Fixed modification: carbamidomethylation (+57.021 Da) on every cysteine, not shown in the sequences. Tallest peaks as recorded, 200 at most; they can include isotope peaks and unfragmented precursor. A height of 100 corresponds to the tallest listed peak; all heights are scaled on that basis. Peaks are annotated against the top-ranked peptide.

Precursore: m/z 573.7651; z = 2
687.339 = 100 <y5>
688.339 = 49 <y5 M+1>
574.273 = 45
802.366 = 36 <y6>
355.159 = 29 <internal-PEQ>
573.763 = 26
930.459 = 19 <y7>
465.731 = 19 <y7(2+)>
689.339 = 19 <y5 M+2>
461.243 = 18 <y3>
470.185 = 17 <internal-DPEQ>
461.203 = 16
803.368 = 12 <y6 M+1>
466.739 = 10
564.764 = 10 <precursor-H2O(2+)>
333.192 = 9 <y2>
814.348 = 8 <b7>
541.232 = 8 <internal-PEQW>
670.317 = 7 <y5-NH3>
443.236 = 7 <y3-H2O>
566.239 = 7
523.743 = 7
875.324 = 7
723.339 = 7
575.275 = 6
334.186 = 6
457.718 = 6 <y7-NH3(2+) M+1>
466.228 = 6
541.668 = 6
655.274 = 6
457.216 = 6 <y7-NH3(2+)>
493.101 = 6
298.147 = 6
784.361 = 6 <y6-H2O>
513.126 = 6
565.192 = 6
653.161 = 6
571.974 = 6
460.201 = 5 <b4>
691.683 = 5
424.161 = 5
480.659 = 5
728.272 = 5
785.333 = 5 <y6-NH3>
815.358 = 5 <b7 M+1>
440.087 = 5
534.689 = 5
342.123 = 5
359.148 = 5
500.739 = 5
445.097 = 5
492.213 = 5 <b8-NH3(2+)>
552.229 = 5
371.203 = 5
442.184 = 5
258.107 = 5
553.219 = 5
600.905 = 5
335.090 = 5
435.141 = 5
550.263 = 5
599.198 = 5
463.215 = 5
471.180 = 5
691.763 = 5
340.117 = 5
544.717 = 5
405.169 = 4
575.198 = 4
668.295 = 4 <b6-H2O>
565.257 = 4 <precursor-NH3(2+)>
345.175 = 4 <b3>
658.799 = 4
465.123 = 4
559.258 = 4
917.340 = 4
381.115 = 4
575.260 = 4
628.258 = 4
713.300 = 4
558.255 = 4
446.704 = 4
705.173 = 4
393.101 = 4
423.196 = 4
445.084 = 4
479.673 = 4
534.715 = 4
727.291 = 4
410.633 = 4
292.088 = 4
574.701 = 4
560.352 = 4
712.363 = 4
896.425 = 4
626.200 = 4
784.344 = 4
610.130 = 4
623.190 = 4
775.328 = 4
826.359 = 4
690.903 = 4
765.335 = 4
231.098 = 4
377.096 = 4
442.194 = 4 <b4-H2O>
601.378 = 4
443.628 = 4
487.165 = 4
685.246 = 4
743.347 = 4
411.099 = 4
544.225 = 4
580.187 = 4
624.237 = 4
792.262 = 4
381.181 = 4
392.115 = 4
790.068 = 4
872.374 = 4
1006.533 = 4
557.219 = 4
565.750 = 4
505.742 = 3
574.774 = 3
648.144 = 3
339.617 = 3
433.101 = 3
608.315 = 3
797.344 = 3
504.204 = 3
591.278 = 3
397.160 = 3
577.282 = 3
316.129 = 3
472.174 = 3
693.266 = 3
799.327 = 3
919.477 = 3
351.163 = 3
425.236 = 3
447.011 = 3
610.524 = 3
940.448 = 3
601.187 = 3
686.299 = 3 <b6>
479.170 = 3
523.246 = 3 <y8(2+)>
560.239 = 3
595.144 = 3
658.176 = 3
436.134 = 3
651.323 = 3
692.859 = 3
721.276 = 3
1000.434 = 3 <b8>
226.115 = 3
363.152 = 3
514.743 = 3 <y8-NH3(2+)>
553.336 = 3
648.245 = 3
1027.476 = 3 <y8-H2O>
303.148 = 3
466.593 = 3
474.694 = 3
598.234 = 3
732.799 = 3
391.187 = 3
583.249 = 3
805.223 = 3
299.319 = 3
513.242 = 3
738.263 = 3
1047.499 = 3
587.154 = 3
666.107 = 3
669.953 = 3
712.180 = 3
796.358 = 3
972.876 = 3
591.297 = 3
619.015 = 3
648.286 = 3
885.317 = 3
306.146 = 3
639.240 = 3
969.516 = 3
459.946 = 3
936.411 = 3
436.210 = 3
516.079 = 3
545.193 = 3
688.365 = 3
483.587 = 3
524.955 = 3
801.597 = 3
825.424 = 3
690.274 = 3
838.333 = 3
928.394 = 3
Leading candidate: TDKDPEQWK (probable, 95%)
Molecular formula: C50H75N13O18
Monoisotopic mass: 1145.5353 Da
Precursor error: -17.1 ppm
Bond coverage: 7 of 8
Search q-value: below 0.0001
Measured neutral mass: 1145.516 Da
Specificity: one end was not made by the enzyme

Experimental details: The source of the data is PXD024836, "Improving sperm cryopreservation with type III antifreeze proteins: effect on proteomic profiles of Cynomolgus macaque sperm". Sample conditions: organism: Macaca fascicularis; material: sperm. The peptides come from proteins digested with trypsin. Data acquired on timsTOF Pro.